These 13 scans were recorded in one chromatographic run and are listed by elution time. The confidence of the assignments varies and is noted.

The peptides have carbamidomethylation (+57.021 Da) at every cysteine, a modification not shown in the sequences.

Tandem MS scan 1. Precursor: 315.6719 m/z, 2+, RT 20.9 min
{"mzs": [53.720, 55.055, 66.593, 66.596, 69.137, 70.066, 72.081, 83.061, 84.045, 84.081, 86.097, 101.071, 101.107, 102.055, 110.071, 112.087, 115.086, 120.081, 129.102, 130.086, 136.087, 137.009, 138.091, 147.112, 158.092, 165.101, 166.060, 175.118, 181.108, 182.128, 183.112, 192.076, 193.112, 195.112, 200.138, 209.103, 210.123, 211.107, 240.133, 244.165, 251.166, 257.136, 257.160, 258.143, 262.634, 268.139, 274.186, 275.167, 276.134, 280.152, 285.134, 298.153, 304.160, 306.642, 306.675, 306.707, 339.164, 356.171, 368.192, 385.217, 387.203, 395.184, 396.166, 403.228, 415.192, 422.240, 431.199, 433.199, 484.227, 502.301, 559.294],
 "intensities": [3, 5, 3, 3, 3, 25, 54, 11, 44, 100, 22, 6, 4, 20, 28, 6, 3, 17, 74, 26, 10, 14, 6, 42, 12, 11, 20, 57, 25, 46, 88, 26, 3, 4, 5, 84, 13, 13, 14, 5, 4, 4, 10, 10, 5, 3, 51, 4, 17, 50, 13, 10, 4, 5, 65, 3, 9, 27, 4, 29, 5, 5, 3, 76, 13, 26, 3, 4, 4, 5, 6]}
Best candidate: unidentified

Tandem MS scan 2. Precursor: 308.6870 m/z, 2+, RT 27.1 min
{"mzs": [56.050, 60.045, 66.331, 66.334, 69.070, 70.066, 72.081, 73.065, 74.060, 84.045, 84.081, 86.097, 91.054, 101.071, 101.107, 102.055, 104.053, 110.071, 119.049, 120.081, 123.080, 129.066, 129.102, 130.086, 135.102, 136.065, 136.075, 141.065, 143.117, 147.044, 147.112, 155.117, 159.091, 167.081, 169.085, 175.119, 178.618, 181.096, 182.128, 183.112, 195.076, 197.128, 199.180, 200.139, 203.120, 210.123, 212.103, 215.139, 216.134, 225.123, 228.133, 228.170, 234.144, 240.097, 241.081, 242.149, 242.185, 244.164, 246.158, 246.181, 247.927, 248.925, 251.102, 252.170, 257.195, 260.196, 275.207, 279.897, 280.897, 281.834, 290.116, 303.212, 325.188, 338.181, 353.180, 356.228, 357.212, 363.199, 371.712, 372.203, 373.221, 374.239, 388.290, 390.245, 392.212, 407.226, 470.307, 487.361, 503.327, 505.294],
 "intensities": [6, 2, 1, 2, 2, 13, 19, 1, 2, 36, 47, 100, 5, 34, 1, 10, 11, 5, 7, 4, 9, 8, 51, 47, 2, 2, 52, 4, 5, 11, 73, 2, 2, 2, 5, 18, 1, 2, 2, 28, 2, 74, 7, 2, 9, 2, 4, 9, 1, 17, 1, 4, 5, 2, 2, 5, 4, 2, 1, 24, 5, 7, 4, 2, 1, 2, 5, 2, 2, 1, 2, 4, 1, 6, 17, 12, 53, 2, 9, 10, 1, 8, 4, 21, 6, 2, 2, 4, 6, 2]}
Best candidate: unknown

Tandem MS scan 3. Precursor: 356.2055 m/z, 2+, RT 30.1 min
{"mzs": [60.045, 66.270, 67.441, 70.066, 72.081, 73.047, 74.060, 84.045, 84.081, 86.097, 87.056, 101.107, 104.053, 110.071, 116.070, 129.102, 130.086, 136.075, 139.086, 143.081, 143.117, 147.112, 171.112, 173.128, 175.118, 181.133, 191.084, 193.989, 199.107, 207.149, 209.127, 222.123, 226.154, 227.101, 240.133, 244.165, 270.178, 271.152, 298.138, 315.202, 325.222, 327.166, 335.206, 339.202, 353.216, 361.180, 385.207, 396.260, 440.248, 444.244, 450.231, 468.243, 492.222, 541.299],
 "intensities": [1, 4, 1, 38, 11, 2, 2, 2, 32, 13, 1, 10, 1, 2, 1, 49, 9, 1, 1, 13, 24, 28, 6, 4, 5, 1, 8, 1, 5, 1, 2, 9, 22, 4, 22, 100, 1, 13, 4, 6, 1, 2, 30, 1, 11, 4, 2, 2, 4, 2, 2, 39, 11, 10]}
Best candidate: AVPEAPK
Confidence: moderate
Fragment annotation: {"y1": 147.11, "y2": 244.17, "y3": 315.20, "y4": 444.24, "y5": 541.30, "y5^2": 271.15, "b2": 171.11, "b5": 468.24, "y1-H2O": 129.10, "y1-NH3": 130.09, "y2-H2O": 226.15, "b5-H2O": 450.23, "a2": 143.12, "a5": 440.25, "int PE-CO": 199.11, "int PE": 227.10, "int PEA": 298.14, "Imm-P": 70.07, "Imm-V": 72.08, "Imm-E-H2O": 84.05, "Imm-K-NH3": 84.08, "Imm-K": 101.11}

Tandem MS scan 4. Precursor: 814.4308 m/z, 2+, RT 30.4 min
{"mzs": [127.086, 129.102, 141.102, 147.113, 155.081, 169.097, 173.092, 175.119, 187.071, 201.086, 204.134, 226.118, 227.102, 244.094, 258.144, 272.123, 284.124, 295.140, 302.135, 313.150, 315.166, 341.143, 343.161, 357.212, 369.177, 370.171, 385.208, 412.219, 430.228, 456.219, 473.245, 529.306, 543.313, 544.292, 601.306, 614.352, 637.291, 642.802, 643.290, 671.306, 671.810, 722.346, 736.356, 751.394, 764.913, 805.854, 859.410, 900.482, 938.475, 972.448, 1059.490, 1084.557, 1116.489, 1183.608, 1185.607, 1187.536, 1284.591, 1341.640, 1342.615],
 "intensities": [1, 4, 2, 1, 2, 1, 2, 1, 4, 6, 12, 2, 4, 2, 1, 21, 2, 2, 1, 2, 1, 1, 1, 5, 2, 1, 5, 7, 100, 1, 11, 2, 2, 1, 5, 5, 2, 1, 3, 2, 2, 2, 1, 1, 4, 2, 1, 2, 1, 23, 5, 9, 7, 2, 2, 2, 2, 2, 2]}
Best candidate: unassigned

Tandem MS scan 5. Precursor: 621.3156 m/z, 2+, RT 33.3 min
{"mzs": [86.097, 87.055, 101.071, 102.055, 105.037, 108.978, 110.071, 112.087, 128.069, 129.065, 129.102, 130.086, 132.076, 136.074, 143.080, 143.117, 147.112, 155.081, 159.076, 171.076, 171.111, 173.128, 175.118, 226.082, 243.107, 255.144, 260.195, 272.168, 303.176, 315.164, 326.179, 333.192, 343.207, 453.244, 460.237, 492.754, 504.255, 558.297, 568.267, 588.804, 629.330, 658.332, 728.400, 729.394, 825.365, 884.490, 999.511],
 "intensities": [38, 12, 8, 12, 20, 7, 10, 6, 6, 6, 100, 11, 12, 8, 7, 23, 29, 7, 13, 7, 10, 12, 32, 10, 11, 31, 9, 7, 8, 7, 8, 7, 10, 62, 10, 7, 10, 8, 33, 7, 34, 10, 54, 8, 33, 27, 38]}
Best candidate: AGGGSPSLGPASGAR
Confidence: moderate
Fragment annotation: {"y1": 175.12, "y3": 303.18, "y6": 558.30, "y8": 728.40, "y11": 999.51, "b2": 129.07, "b4": 243.11, "a2": 101.07, "Imm-L/I": 86.10, "Imm-R-NH3": 112.09}

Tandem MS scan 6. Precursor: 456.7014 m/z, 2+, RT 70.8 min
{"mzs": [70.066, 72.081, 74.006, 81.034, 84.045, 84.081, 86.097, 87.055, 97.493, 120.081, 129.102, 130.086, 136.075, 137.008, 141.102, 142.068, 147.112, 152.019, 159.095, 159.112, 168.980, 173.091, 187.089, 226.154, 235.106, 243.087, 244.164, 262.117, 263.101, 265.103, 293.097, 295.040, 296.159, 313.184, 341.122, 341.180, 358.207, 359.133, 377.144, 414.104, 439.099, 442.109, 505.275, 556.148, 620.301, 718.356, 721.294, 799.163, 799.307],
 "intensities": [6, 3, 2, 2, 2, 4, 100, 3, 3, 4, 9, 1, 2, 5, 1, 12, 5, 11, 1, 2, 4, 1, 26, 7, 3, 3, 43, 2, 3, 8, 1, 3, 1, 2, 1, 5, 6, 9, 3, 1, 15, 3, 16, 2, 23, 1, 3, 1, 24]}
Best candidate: no peptide assigned

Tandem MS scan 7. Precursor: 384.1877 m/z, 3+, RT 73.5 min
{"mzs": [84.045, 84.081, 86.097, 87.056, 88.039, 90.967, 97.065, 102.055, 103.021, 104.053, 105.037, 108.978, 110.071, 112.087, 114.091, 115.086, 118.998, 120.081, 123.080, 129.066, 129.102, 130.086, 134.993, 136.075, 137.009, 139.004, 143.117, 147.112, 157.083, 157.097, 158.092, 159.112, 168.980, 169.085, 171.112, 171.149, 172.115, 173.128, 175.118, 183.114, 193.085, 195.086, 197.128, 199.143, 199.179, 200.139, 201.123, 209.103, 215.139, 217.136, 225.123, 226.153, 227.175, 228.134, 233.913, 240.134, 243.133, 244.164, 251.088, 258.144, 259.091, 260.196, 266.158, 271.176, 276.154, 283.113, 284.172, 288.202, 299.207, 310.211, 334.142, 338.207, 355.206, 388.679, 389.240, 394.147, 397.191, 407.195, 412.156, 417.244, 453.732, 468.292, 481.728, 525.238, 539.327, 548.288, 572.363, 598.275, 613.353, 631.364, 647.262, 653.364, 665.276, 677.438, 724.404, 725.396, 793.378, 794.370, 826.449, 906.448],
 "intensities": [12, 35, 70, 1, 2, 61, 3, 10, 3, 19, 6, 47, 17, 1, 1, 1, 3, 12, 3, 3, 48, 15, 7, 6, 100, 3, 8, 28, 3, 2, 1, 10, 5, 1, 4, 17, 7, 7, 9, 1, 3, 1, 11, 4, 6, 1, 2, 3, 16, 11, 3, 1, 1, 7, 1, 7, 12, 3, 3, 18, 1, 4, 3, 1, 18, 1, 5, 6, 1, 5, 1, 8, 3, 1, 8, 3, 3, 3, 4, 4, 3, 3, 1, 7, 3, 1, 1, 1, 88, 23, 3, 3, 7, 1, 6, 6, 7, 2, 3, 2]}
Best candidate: no peptide assigned

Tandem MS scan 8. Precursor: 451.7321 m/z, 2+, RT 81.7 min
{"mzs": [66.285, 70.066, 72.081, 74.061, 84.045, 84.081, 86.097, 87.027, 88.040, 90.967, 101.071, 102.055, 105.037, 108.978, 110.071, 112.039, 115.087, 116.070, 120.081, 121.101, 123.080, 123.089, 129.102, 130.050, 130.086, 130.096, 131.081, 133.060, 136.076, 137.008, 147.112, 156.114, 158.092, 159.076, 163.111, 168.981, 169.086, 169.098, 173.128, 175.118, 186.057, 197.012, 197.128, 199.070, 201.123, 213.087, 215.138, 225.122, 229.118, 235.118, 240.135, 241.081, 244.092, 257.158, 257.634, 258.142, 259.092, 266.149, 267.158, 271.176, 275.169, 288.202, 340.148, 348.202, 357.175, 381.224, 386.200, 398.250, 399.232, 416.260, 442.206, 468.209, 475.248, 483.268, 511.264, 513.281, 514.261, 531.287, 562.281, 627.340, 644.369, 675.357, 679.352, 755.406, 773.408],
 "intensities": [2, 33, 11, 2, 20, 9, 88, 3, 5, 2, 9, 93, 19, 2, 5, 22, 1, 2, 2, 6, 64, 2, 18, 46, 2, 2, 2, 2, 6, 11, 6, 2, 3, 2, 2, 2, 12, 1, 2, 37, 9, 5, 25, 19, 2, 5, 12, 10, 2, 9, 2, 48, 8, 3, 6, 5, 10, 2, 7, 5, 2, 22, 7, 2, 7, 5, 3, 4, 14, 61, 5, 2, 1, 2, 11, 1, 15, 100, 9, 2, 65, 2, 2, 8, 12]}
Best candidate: unidentified

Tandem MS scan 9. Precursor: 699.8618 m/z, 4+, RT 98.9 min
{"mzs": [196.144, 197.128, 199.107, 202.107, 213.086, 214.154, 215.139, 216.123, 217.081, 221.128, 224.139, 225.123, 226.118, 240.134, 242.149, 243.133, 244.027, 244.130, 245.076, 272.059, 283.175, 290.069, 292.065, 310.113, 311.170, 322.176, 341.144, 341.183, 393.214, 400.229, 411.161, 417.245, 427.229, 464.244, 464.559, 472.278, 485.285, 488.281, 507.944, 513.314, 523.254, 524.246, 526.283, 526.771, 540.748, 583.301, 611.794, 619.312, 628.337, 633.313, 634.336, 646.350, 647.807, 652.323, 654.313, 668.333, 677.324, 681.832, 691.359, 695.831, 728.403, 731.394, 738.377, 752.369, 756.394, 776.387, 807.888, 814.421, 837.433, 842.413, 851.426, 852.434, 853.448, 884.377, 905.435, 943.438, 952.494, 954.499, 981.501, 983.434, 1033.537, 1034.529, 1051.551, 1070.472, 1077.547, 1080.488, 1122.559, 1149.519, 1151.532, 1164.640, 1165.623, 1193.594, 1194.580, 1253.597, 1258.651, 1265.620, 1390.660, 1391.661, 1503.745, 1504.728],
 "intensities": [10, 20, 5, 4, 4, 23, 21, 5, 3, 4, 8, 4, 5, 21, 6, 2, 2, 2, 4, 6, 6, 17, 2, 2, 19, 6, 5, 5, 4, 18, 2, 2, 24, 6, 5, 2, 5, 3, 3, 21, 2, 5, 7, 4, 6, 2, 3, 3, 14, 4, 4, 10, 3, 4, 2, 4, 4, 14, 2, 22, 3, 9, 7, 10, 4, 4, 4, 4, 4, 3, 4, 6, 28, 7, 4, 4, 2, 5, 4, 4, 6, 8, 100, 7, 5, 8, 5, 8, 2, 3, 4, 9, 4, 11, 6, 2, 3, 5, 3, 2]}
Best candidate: unassigned
A peptide near this m/z would explain some peaks: QLPAAAPDKTEVTGDHIPTPQDLPQR (4+), giving b2 242.15, y3 400.23, y4 513.31, y5 628.34, y7 853.45, y8 954.50, y9 1051.55, y10 1164.64

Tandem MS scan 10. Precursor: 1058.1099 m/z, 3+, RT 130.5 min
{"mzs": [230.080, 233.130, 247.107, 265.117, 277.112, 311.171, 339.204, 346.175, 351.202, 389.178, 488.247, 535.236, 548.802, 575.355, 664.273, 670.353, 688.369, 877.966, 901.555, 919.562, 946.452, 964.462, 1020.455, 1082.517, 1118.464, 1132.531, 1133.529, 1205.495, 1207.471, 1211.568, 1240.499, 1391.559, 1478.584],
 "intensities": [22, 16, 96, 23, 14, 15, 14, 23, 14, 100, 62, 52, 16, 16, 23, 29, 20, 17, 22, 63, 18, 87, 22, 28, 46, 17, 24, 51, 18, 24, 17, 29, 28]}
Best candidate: unidentified

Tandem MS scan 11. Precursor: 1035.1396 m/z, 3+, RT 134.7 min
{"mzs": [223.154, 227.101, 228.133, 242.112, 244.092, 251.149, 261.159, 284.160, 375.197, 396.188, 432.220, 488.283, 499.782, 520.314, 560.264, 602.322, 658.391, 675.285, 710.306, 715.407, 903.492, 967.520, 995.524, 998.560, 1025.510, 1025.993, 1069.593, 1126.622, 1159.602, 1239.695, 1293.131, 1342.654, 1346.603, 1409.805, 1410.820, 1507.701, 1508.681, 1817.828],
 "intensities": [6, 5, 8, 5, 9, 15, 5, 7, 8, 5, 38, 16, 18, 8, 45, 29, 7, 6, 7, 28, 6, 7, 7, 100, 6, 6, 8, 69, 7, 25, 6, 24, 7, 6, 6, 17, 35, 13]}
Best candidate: unknown

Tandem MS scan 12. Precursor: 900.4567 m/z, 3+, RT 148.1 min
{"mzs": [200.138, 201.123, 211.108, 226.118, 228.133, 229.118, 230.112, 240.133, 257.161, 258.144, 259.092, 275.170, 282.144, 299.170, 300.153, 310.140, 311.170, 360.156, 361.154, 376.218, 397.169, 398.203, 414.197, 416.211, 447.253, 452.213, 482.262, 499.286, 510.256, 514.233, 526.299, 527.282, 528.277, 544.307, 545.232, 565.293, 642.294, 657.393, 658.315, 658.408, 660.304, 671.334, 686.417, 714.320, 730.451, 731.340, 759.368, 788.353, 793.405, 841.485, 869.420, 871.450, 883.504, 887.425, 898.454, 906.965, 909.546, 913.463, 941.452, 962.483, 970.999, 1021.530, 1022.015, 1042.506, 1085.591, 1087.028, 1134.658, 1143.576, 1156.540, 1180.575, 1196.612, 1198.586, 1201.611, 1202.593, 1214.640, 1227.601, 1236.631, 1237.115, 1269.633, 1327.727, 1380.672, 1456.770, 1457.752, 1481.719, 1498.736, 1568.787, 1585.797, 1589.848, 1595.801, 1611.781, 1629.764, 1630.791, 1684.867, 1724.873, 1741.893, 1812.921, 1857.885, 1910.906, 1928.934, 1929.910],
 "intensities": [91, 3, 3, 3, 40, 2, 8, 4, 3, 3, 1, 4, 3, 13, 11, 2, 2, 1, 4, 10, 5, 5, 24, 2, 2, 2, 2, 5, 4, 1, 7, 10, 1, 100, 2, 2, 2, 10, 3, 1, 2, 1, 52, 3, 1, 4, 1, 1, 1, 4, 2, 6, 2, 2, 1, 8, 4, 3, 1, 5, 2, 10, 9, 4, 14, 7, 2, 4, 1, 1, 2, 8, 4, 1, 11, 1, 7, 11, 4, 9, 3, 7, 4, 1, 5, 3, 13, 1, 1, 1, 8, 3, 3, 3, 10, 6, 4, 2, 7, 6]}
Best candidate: NIADLMTQAGVEELEGENKIPATQK
Confidence: very high
PTMs: none
Formula: C114H191N31O42S
Explained intensity: 72%
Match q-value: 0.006
Fragment annotation: {"y2": 275.17, "y3": 376.22, "y4": 447.25, "y5": 544.31, "y6": 657.39, "y10": 1085.59, "y11": 1214.64, "y12": 1327.73, "y13": 1456.77, "y14": 1585.80, "y14^2": 793.41, "y15": 1684.87, "y16": 1741.89, "y16^2": 871.45, "y17": 1812.92, "y17^2": 906.97, "y18^2": 971.00, "y19^2": 1021.53, "y20^2": 1087.03, "y21^2": 1143.58, "y23^2": 1236.63, "b2": 228.13, "b3": 299.17, "b4": 414.20, "b5": 527.28, "b6": 658.32, "b7": 759.37, "b8": 887.43, "y2-H2O": 257.16, "y2-NH3": 258.14, "y5-H2O": 526.30, "y11-H2O": 1196.61, "y14-NH3": 1568.79, "y16-NH3": 1724.87, "y17-NH3^2": 898.45, "y18-NH3^2": 962.48, "y23-H2O^2": 1227.60, "b2-NH3": 211.11, "b3-NH3": 282.14, "b4-NH3": 397.17, "b5-NH3": 510.26, "b8-H2O": 869.42, "b9-NH3": 941.45, "a2": 200.14, "a5": 499.29, "int DL-CO": 201.12, "int DL": 229.12, "int TQ": 230.11, "int EE": 259.09, "int IAD": 300.15, "int DLM": 360.16, "int MTQ": 361.15, "int PATQ": 398.20}

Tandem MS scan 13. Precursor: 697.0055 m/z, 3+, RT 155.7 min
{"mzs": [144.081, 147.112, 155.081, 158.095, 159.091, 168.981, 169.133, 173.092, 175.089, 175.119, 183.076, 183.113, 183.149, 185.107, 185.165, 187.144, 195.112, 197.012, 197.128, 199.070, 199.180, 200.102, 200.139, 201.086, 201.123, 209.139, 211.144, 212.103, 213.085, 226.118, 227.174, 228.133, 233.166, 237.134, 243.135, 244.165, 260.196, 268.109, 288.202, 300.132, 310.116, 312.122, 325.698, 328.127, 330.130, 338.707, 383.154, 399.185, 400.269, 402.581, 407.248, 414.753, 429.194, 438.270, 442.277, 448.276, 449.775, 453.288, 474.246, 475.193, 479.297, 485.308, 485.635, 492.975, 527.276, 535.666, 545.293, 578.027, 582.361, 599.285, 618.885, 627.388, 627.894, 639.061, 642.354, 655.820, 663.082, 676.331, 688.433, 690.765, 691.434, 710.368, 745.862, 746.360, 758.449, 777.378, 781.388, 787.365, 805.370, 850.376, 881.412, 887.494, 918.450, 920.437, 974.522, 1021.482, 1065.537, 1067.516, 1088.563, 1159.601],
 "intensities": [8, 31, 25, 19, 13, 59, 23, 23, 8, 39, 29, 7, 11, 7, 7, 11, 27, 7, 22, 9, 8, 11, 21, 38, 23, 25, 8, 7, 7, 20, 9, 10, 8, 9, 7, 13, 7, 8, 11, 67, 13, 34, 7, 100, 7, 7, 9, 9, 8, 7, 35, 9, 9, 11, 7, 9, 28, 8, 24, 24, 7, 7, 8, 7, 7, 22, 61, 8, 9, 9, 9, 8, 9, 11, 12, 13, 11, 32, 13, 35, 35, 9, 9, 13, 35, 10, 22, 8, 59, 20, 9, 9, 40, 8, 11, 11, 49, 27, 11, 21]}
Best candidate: unassigned

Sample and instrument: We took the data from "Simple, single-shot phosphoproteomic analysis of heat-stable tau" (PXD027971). Organisms in this study: Macaca mulatta and Rattus norvegicus. Heat-stable (boiled, high salt, beta-mercaptoethanol) brain lysate; DTT or TCEP reduction, iodoacetamide alkylation, trypsin digestion, C18 desalting; total or TiO2-enriched phosphopeptides; nanoAcquity C18 140 min gradient, Q Exactive Plus, top-20 DDA HCD. Conditions of this sample: material: dorsolateral prefrontal cortex; time: 15.5 years of age; age group: young; extract: heat-stable fraction, total lysate (unenriched). Digestion: trypsin.